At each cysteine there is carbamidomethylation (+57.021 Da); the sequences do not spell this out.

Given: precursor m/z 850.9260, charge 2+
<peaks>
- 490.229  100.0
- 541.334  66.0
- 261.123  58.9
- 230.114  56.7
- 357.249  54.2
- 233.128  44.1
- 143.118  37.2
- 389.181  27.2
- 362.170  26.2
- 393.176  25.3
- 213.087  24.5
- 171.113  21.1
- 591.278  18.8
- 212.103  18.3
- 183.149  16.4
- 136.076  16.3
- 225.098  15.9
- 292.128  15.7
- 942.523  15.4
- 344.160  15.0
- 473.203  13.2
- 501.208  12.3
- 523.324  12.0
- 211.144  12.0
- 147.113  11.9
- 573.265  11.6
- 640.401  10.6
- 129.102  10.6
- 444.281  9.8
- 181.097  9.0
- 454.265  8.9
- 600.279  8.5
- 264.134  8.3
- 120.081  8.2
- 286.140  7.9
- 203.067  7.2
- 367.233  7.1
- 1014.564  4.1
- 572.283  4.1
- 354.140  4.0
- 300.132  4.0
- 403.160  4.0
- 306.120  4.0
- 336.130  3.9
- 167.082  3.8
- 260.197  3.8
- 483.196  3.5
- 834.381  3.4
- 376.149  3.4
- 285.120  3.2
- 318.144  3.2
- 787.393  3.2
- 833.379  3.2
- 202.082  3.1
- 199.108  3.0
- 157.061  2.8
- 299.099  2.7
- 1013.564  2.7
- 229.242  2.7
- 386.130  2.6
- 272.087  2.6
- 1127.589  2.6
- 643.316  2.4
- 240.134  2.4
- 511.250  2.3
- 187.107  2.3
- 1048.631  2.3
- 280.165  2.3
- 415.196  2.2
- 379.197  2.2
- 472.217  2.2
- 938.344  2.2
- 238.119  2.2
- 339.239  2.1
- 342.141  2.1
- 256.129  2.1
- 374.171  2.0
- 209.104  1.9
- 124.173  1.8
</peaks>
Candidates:
1. AVDSSNNASNTVPSPIK 99%
Modified residues: none | Matched intensity: 28% | Cleavages seen: 10 of 16 | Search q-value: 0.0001 | Protein match: Transcription initiation factor IIF subunit alpha (TFG1, P41895) | Species: Saccharomyces cerevisiae | Order not shown by the fragments: A1-V2, S4-N7, S9-T11
Matched peaks:
147.113 y1
260.197 y2
357.249 y3
444.281 y4
541.334 y5
640.401 y6
942.523 y9
1013.564 y10
171.113 b2
286.140 b3
129.102 y1-18
339.239 y3-18
523.324 y5-18
143.118 a2
300.132 internal-NNA
403.160 internal-SSNN

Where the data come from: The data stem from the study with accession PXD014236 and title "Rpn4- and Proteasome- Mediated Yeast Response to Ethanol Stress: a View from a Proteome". Derived from Saccharomyces cerevisiae. Baker's yeast strains (wild type, RPN4 deletion, and reduced-proteasome PRE1 promoter mutant) were exposed briefly to ethanol. The proteomes were compared to see how the ubiquitin-proteasome system and Rpn4 shape the ethanol stress response. Sample details: medium: YPD. Protease for the digest: trypsin. Measurements were performed with Q Exactive HF as the instrument.